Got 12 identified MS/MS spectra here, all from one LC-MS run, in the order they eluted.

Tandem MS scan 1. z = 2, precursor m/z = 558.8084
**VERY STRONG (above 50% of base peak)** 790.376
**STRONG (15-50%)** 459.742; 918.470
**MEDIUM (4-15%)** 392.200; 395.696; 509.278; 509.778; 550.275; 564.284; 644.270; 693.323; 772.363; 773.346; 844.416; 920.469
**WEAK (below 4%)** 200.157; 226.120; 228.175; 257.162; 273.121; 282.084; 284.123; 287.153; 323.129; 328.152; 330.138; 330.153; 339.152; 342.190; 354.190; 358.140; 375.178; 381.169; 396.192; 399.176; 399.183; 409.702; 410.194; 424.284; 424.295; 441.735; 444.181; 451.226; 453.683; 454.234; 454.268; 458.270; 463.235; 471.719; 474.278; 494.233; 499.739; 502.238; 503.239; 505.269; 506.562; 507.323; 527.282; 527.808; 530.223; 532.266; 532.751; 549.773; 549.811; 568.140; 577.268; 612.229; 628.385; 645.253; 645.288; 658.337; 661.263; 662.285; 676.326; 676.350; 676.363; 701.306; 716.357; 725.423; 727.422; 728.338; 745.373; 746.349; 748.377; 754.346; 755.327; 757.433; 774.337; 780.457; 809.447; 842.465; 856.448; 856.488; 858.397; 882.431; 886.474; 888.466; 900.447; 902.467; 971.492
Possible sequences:
  VVKPETAMNK - 0.99
Molecular formula: C48H85N13O15S
Precursor mass error: +1.2 ppm
Bonds covered: 8 of 9
Peak annotations: 328.152 (internal-PET); 375.178 (y3-NH3); 392.200 (y3); 395.696 (y7²⁺); 424.295 (b4); 451.226 (y8-NH3²⁺); 454.268 (internal-VKPE); 459.742 (y8²⁺); 463.235 (y4); 509.278 (y9²⁺); 549.811 (p-H2O²⁺); 564.284 (y5); 644.270 (internal-PETAMN); 693.323 (y6); 725.423 (b7); 772.363 (y7-H2O); 773.346 (y7-NH3); 790.376 (y7); 856.448 (b8); 900.447 (y8-H2O); 918.470 (y8)

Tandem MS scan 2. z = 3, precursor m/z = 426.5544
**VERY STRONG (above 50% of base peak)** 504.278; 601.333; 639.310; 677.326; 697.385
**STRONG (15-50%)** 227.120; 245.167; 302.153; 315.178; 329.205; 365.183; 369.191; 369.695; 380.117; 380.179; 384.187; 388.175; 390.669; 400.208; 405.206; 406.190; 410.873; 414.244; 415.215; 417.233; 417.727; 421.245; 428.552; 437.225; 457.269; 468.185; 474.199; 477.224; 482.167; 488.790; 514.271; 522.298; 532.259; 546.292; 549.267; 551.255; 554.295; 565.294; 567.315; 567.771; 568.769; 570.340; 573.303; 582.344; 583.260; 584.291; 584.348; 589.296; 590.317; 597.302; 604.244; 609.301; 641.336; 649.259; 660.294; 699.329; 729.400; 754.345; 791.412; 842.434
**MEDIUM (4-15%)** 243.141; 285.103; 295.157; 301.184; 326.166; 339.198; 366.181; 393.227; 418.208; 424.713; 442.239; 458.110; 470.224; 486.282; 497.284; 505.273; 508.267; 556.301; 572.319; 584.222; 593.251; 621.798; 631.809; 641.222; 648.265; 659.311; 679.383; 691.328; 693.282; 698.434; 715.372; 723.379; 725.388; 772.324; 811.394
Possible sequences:
  KGSFEQPVETR - 0.90
Molecular formula: C55H88N16O19
Precursor mass error: +0.2 ppm
Bonds covered: 4 of 10
Peak annotations: 405.206 (y3); 437.225 (b8²⁺); 504.278 (y4); 549.267 (b5); 601.333 (y5); 659.311 (b6-H2O); 660.294 (b6-NH3); 677.326 (b6); 729.400 (y6)

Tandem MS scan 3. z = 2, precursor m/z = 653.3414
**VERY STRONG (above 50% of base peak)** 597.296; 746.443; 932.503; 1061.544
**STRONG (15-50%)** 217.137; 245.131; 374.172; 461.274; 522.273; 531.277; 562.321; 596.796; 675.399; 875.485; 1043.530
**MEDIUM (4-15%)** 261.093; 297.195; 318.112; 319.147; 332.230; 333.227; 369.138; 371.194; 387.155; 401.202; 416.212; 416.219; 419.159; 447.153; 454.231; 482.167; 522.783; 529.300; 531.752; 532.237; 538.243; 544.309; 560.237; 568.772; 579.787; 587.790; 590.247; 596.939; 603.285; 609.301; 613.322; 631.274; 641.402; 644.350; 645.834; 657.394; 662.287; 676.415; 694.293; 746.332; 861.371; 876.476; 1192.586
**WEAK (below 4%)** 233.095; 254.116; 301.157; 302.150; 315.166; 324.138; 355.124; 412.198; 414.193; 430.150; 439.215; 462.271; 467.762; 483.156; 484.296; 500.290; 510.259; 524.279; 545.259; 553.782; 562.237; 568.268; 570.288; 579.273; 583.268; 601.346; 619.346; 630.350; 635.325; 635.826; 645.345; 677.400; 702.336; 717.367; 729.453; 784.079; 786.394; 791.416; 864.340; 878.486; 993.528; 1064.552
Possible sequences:
  LMEGEAITEGKK - 0.99
Molecular formula: C55H96N14O20S
Precursor mass error: +2.8 ppm
Bonds covered: 9 of 11
Peak annotations: 217.137 (a2); 245.131 (b2); 315.166 (internal-EGK); 318.112 (internal-MEG); 332.230 (y3); 371.194 (internal-GEAI); 374.172 (b3); 401.202 (internal-ITEG); 416.212 (internal-TEGK); 447.153 (internal-MEGE); 461.274 (y4); 522.273 (y10-H2O²⁺); 531.277 (y10²⁺); 544.309 (y5-H2O); 560.237 (b5); 562.321 (y5); 587.790 (y11-H2O²⁺); 596.796 (y11²⁺); 597.296 (y11²⁺ 13C); 631.274 (b6); 657.394 (y6-H2O); 675.399 (y6); 746.443 (y7); 875.485 (y8); 932.503 (y9); 1043.530 (y10-H2O); 1061.544 (y10); 1192.586 (y11)

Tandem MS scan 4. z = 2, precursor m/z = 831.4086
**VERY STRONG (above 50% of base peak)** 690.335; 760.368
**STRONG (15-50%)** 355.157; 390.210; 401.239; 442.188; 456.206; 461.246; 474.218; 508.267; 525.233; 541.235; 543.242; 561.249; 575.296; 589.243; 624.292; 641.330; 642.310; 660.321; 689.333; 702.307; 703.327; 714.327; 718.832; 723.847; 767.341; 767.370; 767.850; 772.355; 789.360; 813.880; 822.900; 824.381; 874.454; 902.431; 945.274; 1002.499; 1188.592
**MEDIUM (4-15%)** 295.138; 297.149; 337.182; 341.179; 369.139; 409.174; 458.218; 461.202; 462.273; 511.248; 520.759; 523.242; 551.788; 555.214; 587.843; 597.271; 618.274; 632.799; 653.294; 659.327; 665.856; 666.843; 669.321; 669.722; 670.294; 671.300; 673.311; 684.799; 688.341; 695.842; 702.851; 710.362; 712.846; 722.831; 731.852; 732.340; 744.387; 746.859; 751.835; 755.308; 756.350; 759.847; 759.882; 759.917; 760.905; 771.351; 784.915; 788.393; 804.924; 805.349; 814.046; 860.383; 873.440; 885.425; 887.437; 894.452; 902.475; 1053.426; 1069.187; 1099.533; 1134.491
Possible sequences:
  TVSDASVEIANNATNR - 0.99
Molecular formula: C66H112N22O28
Precursor mass error: +0.6 ppm
Bonds covered: 9 of 15
Peak annotations: 390.210 (y3); 456.206 (b5-H2O); 461.246 (y4); 474.218 (b5); 543.242 (b6-H2O); 561.249 (b6); 575.296 (y5); 642.310 (b7-H2O); 660.321 (b7); 689.333 (y6); 722.831 (y14-NH3²⁺); 760.368 (y7); 771.351 (b8-H2O); 789.360 (b8); 822.900 (p-NH3²⁺); 873.440 (y8); 874.454 (a9); 902.431 (b9); 1002.499 (y9); 1188.592 (y11)

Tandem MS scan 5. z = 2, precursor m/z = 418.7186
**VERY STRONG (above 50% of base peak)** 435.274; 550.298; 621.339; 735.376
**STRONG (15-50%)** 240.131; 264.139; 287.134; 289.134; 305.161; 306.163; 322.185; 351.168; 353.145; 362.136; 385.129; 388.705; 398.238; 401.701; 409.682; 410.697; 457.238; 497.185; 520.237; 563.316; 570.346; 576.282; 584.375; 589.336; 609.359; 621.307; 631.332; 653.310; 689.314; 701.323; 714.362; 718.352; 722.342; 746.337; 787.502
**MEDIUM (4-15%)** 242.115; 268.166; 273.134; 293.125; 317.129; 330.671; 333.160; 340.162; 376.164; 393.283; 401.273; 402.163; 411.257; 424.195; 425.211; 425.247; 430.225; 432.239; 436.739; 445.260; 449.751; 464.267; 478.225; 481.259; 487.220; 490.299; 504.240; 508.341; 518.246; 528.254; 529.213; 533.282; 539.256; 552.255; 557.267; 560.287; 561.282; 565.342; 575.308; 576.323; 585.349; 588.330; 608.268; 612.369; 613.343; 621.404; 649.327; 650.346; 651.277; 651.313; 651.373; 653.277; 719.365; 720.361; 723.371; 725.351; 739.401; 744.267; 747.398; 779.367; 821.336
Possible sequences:
  TNADLFR - 0.98
Molecular formula: C36H57N11O12
Precursor mass error: +4.6 ppm
Bonds covered: 5 of 6
Peak annotations: 287.134 (b3); 305.161 (y2-NH3); 322.185 (y2); 385.129 (b4-NH3); 402.163 (b4); 435.274 (y3); 533.282 (y4-NH3); 550.298 (y4); 621.339 (y5); 718.352 (y6-NH3); 735.376 (y6)

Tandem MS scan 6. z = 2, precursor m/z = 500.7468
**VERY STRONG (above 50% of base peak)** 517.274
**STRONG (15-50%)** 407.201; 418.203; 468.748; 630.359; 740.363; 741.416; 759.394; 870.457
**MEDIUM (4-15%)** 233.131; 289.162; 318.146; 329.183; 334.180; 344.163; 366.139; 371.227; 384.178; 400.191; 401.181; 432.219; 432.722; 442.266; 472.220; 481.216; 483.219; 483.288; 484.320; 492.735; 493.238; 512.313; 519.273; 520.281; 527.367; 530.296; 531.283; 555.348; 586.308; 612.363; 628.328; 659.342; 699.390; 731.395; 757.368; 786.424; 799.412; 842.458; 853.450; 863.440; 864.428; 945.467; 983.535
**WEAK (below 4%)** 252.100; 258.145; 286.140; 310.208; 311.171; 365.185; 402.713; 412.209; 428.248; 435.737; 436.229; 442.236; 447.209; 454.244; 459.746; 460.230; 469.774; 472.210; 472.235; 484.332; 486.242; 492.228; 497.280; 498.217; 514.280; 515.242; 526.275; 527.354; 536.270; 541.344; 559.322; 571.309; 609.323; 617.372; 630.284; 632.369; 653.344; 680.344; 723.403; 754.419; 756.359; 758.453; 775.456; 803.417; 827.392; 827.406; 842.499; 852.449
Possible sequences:
  M(ox)LGYLMEK - 0.90
Molecular formula: C44H73N9O13S2
Precursor mass error: +2.1 ppm
Bonds covered: 5 of 7
Peak annotations: 233.131 (a2); 258.145 (y2-H2O); 318.146 (b3); 407.201 (y3); 468.748 (p-CH4SO²⁺); 481.216 (b4); 492.228 (p-NH3²⁺); 520.281 (y4); 530.296 (b5-CH4SO); 740.363 (y6); 853.450 (y7)

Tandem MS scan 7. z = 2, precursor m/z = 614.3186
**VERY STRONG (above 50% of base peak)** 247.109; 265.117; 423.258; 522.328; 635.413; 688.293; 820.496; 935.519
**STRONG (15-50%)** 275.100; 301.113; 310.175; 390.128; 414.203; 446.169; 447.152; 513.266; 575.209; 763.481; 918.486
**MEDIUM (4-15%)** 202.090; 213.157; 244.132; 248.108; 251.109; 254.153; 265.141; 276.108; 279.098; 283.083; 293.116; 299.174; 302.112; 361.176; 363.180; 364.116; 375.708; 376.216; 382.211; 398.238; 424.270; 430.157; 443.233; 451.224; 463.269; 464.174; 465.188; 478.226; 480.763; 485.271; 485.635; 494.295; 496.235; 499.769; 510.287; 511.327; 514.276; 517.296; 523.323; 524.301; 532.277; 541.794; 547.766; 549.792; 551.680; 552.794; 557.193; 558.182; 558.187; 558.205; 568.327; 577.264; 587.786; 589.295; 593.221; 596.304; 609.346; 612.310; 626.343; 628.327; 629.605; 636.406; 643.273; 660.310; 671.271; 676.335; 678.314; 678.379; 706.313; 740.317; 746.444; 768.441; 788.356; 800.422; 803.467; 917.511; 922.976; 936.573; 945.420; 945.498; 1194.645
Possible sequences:
  EYDGQIVIYK - 0.99
Molecular formula: C57H86N12O18
Precursor mass error: +3.5 ppm
Bonds covered: 8 of 9
Peak annotations: 265.117 (a2); 275.100 (b2-H2O); 279.098 (internal-YD); 293.116 (b2); 301.113 (internal-DGQ); 310.175 (y2); 390.128 (b3-H2O); 398.238 (internal-GQIV); 423.258 (y3); 447.152 (b4-H2O); 464.174 (internal-YDGQ); 522.328 (y4); 549.792 (y9²⁺); 575.209 (b5-H2O); 593.221 (b5); 635.413 (y5); 678.314 (a6); 688.293 (b6-H2O); 706.313 (b6); 746.444 (y6-NH3); 763.481 (y6); 788.356 (b7-NH3); 803.467 (y7-NH3); 820.496 (y7); 917.511 (y8-H2O); 918.486 (y8-NH3); 935.519 (y8)

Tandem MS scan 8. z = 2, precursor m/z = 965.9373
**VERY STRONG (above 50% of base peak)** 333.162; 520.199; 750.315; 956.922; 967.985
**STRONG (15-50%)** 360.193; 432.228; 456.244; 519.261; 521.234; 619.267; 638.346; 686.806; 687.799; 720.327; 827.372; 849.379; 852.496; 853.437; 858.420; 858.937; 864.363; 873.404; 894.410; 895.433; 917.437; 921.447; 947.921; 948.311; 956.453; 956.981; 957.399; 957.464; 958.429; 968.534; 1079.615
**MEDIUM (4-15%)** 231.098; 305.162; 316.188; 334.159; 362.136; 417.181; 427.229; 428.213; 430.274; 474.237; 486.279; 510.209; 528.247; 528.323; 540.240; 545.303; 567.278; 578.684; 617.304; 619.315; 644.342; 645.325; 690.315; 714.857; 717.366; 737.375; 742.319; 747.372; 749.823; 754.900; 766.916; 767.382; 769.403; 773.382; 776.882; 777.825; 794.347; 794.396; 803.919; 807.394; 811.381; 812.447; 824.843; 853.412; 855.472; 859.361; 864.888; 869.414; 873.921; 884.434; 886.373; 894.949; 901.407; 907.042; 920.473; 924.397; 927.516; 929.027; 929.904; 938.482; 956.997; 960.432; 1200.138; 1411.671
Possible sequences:
  NAFVSSNTNFVMVDDDR - 0.99
Molecular formula: C81H123N23O30S
Precursor mass error: +3.8 ppm
Bonds covered: 9 of 16
Peak annotations: 305.162 (a3); 333.162 (b3); 432.228 (b4); 519.261 (b5); 520.199 (y4); 619.267 (y5); 720.327 (b7); 750.315 (y6); 849.379 (y7); 864.888 (y15-NH3²⁺); 873.404 (y15²⁺); 956.922 (p-H2O²⁺); 1411.671 (b13)

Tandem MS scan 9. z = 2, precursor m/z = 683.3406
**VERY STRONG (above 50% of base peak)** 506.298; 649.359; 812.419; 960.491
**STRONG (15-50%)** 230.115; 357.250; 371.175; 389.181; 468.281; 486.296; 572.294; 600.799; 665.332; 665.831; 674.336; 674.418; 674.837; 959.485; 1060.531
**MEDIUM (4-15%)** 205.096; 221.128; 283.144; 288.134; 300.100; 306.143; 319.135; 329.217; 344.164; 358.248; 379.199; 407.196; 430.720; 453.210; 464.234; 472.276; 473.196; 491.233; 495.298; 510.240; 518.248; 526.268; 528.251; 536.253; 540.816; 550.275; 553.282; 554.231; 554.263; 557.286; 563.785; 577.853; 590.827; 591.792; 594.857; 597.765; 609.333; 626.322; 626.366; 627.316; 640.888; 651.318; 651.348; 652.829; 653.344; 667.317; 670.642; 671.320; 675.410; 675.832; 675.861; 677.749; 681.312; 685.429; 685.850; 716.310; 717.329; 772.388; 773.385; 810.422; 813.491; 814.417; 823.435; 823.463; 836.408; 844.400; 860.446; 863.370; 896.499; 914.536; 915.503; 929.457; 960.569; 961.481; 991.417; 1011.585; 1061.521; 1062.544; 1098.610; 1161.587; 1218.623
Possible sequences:
  FGTTFYYEPIK - 0.99
Molecular formula: C68H92N12O18
Precursor mass error: +1.0 ppm
Bonds covered: 8 of 10
Peak annotations: 205.096 (b2); 288.134 (b3-H2O); 306.143 (b3); 357.250 (y3); 379.199 (a4); 389.181 (b4-H2O); 407.196 (b4); 468.281 (y4-H2O); 486.296 (y4); 526.268 (a5); 536.253 (b5-H2O); 554.263 (b5); 572.294 (y9-H2O²⁺); 600.799 (y10-H2O²⁺); 649.359 (y5); 674.336 (p-H2O²⁺); 674.837 (p-NH3²⁺); 717.329 (b6); 812.419 (y6); 959.485 (y7); 960.491 (y7 13C); 991.417 (b8-H2O); 1060.531 (y8); 1161.587 (y9); 1218.623 (y10)

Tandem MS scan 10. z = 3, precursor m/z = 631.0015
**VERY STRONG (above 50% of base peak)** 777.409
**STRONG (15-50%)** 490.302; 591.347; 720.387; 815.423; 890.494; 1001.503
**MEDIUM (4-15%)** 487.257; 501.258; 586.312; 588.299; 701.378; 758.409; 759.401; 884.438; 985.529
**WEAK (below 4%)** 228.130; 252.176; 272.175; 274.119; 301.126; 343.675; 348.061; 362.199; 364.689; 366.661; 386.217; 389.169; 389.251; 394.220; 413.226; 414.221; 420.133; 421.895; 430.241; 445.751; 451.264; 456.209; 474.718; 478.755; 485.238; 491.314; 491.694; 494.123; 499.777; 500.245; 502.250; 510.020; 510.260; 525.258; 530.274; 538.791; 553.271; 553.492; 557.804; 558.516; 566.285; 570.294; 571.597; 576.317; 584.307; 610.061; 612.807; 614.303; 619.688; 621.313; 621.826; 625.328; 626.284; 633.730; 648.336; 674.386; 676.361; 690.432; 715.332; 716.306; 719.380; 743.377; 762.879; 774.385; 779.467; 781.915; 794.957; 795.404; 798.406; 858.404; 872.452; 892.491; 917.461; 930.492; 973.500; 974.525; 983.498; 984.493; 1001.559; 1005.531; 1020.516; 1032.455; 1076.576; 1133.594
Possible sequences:
  KGDSVTIGGWIGETTTIR - 0.99
Molecular formula: C82H135N23O28
Precursor mass error: -1.1 ppm
Bonds covered: 11 of 17
Peak annotations: 389.169 (internal-GETT); 389.251 (y3); 445.751 (y8²⁺); 487.257 (b5); 490.302 (y4); 501.258 (b10²⁺); 530.274 (y9-NH3²⁺); 538.791 (y9²⁺); 557.804 (b11²⁺); 570.294 (b6-H2O); 586.312 (b12²⁺); 588.299 (b6); 591.347 (y5); 625.328 (p-NH3³⁺); 701.378 (b7); 720.387 (y6); 758.409 (b8); 759.401 (y7-H2O); 777.409 (y7); 798.406 (b9-NH3); 815.423 (b9); 890.494 (y8); 983.498 (b10-H2O); 984.493 (b10-H2O 13C); 1001.503 (b10); 1076.576 (y9); 1133.594 (y10)

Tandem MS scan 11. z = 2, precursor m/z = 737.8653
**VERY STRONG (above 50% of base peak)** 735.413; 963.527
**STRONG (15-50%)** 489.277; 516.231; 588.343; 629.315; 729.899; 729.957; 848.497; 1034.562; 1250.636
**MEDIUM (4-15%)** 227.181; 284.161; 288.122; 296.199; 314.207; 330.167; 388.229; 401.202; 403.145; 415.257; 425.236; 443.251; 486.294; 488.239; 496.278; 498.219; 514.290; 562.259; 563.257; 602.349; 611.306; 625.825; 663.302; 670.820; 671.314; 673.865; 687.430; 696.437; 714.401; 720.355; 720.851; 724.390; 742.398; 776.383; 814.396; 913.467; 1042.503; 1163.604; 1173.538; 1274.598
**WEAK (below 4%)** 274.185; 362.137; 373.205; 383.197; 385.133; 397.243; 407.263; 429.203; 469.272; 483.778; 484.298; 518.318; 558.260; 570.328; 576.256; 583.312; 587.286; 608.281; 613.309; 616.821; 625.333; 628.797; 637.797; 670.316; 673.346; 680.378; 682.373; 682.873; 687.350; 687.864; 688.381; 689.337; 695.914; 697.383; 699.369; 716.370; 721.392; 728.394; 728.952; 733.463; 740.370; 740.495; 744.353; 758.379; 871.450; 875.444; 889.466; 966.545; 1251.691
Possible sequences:
  VTTMEVDEYLFK - 0.90
Molecular formula: C67H103N13O22S
Precursor mass error: +6.7 ppm
Bonds covered: 8 of 11
Peak annotations: 284.161 (b3-H2O); 407.263 (y3); 562.259 (b5); 570.328 (y4); 587.286 (y9²⁺); 628.797 (y10-H2O²⁺); 637.797 (y10²⁺); 699.369 (y5); 814.396 (y6); 913.467 (y7); 1042.503 (y8); 1173.538 (y9); 1274.598 (y10)

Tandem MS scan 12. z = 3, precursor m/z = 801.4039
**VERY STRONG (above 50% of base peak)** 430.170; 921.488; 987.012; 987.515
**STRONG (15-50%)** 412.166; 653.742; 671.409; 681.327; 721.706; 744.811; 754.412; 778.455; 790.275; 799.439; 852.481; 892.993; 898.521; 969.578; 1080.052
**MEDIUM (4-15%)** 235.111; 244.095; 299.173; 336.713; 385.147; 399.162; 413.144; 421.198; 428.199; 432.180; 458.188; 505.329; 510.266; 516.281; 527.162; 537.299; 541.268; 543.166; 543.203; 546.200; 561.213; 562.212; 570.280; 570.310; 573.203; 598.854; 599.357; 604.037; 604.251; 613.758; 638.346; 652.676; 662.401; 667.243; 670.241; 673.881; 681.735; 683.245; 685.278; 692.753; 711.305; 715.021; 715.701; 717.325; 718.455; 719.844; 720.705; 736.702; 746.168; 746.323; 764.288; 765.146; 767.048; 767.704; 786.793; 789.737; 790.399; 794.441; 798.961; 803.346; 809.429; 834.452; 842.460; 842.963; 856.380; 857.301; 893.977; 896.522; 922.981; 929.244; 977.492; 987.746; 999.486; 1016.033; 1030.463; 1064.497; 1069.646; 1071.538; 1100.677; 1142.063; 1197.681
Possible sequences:
  NEWMGTSWDVQVANLPEAVKK - 0.90
Molecular formula: C107H164N28O33S
Precursor mass error: +6.8 ppm
Bonds covered: 9 of 20
Peak annotations: 244.095 (b2); 299.173 (internal-QVA); 412.166 (b3-H2O); 413.144 (b3-NH3); 430.170 (b3); 543.203 (b4-H2O); 561.213 (b4); 598.854 (y11²⁺); 671.409 (y6); 842.460 (y15²⁺); 842.963 (y15²⁺ 13C); 892.993 (y16²⁺); 898.521 (y8); 921.488 (y17²⁺); 969.578 (y9); 987.012 (y18²⁺); 987.515 (y18²⁺ 13C); 1071.538 (y19-NH3²⁺); 1080.052 (y19²⁺)

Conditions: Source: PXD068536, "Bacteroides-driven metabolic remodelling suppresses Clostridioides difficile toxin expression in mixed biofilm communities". The sample derives from Phocaeicola dorei CL02T00C15. The study asks how Bacteroides species change Clostridioides difficile toxin expression in mixed biofilms. Proteomics compares Phocaeicola (Bacteroides) dorei biofilms grown alone with biofilms co-cultured with C. difficile, three biological replicates each. Biofilms in SAB+ medium under anaerobic conditions; tryptic digestion; label-free nanoLC (C18 PepSep) coupled to timsTOF Pro in DDA-PASEF mode. Sample details: strain: CL02T00C15; medium: SAB+ broth. Proteolytic enzyme: trypsin. MS/MS acquired on timsTOF Pro.